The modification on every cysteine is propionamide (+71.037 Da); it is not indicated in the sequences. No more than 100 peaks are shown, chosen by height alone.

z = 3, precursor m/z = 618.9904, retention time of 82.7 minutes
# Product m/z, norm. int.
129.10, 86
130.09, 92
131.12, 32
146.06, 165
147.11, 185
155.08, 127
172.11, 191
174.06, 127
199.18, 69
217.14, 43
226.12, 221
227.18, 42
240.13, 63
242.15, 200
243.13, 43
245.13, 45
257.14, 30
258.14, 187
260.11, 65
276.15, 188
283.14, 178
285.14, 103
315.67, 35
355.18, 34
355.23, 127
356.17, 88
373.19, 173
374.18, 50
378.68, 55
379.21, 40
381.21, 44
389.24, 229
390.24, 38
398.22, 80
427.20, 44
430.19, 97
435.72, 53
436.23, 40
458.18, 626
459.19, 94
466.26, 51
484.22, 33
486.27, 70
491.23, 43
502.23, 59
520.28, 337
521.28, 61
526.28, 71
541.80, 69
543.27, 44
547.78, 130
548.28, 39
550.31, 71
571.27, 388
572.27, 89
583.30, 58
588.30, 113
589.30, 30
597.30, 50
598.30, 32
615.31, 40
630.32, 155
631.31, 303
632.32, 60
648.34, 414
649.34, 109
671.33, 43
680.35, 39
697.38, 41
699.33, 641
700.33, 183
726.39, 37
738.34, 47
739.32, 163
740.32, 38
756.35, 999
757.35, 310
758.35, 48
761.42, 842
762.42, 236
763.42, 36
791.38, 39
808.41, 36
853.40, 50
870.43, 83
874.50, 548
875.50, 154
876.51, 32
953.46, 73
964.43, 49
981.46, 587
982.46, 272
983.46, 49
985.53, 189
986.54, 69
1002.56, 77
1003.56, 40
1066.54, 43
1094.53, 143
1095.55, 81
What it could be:
1) [Acetyl]-MFHLQGPQLLQMLEK | 99%
PTMs: acetylation on the N-terminus
Monoisotopic mass: 1853.9532 Da
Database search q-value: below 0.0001
Precursor neutral mass: 1853.949 Da
Residues the ladder does not order: F2-H3
Identified fragments: 129.10: y1-H2O, 130.09: y1-NH3, 146.06: a1, 147.11: y1, 155.08: int. GP, 174.06: b1, 199.18: int. LL-CO, 217.14: int. ML-CO, 226.12: int. PQ, 227.18: int. LL, 242.15: int. LQ, 243.13: int. LE, 245.13: int. ML, 257.14: int. FH-CO, 258.14: y2-H2O, 260.11: int. QM, 276.15: y2, 283.14: int. QGP, 285.14: int. FH, 315.67: y5-H2O++, 355.23: int. QLL, 373.19: int. LQM, 378.68: b6++, 379.21: int. HLQ, 381.21: y6++, 389.24: y3, 390.24: y3 iso1, 398.22: int. FHL, 427.20: b7++, 430.19: a3, 458.18: b3, 459.19: b3 iso1, 486.27: int. LLQM, 491.23: b8++, 502.23: int. QMLE, 520.28: y4, 521.28: y4 iso1, 526.28: int. FHLQ, 541.80: y9-NH3++, 543.27: a4, 547.78: b9++, 548.28: b9++ iso1, 550.31: y9++, 571.27: b4, 572.27: b4 iso1, 630.32: y5-H2O, 631.31: y5-NH3, 632.32: y5-NH3 iso1, 648.34: y5, 649.34: y5 iso1, 671.33: a5, 699.33: b5, 700.33: b5 iso1, 738.34: b6-H2O, 739.32: b6-NH3, 740.32: b6-NH3 iso1, 756.35: b6, 757.35: b6 iso1, 758.35: b6 iso2, 761.42: y6, 762.42: y6 iso1, 763.42: y6 iso2, 853.40: b7, 874.50: y7, 875.50: y7 iso1, 876.51: y7 iso2, 953.46: a8, 964.43: b8-NH3, 981.46: b8, 982.46: b8 iso1, 983.46: b8 iso2, 985.53: y8-NH3, 986.54: y8-NH3 iso1, 1002.56: y8, 1003.56: y8 iso1, 1066.54: a9, 1094.53: b9, 1095.55: b9 iso1

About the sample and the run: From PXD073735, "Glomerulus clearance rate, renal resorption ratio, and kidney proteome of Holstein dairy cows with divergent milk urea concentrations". organism=Bos taurus. Experimental condition: strain: German Holstein; material: kidney cortex and medulla; medium: total mixed ration, 15% crude protein. Protease used: trypsin. Mass spectrometer used: Q Exactive HF.